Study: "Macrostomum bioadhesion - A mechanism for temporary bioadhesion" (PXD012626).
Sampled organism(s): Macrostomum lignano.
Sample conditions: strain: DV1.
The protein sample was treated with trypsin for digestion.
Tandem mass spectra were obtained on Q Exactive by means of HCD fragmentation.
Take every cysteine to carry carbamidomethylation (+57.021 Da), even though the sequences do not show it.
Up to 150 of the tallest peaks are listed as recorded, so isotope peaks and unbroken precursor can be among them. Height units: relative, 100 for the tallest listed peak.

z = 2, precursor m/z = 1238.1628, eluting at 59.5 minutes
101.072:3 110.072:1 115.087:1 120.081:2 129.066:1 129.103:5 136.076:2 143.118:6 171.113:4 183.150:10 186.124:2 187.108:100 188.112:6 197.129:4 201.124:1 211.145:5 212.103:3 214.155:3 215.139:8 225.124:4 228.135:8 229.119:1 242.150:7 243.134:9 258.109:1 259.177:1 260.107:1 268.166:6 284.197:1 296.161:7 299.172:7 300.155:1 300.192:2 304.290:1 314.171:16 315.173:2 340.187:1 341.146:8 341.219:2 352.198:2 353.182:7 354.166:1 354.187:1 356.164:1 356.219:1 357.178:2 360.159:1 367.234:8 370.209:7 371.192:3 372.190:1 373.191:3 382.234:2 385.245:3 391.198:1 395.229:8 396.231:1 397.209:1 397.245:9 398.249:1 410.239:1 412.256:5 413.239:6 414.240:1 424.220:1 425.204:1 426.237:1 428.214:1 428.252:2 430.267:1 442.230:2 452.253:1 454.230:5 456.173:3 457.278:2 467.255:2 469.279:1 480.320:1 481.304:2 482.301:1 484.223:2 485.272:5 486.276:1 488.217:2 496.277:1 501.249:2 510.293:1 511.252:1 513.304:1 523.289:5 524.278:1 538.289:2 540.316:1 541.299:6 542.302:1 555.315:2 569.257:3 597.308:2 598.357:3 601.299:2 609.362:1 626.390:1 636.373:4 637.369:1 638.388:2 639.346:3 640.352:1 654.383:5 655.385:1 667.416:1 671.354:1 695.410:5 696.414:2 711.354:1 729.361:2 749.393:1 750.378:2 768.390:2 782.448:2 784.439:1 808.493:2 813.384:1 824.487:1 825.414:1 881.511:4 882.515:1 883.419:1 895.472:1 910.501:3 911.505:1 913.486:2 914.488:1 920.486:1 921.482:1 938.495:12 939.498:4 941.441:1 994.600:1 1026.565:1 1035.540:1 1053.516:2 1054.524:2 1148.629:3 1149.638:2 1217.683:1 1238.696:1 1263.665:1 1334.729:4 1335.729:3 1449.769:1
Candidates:
* ELAVQLQMLDPNEIGKEGLPLPA: 99%
Mods: none; Chemical formula: C110H183N27O35S; Theoretical neutral mass: 2474.3091 Da; Neutral mass: 2474.311 Da; Specificity: one end was not made by the enzyme; Order not fixed by the main ion series: E1-L2, P11-E13, K16-L19, P22-A23
Peak labels: 101.072 is Q immonium, 143.118 is AV-CO internal, 171.113 is AV internal, 183.150 is LP-CO internal, 186.124 is GK internal, 187.108 is y2, 188.112 is y2 iso1, 201.124 is LD-CO internal, 211.145 is LP internal, 212.103 is PN internal, 214.155 is QL-CO internal, 215.139 is a2, 225.124 is b2-H2O, 228.135 is VQ internal, 229.119 is LD internal, 242.150 is QL internal, 243.134 is b2, 260.107 is QM internal, 268.166 is GLP internal, 284.197 is LAV internal, 296.161 is b3-H2O, 299.172 is AVQ internal, 300.155 is EIG internal, 300.192 is y3, 314.171 is b3, 315.173 is b3 iso1, 341.146 is PNE internal, 341.219 is VQL internal, 357.178 is NEI internal, 360.159 is MLD internal, 370.209 is QLQ internal, 372.190 is GKEG internal, 373.191 is LQM internal, 385.245 is a4, 395.229 is b4-H2O, 396.231 is b4-H2O iso1, 397.209 is EGLP internal, 397.245 is y4, 398.249 is y4 iso1, 412.256 is LAVQ internal, 413.239 is b4, 414.240 is b4 iso1, 428.252 is EIGK internal, 454.230 is PNEI internal, 456.173 is DPNE internal, 469.279 is VQLQ internal, 486.276 is LQML internal, 488.217 is QMLD internal, 501.249 is QLQM internal, 511.252 is PNEIG internal, 513.304 is a5, 523.289 is b5-H2O, 541.299 is b5, 542.302 is b5 iso1, 626.390 is a6, 636.373 is b6-H2O, 639.346 is PNEIGK internal, 640.352 is PNEIGK internal iso1, 654.383 is b6, 655.385 is b6 iso1, 782.448 is b7, 824.487 is y8, 881.511 is y9, 882.515 is y9 iso1, 895.472 is b8-H2O, 913.486 is b8, 914.488 is b8 iso1, 994.600 is y10, 1026.565 is b9, 1334.729 is y13, 1335.729 is y13 iso1, 1449.769 is y14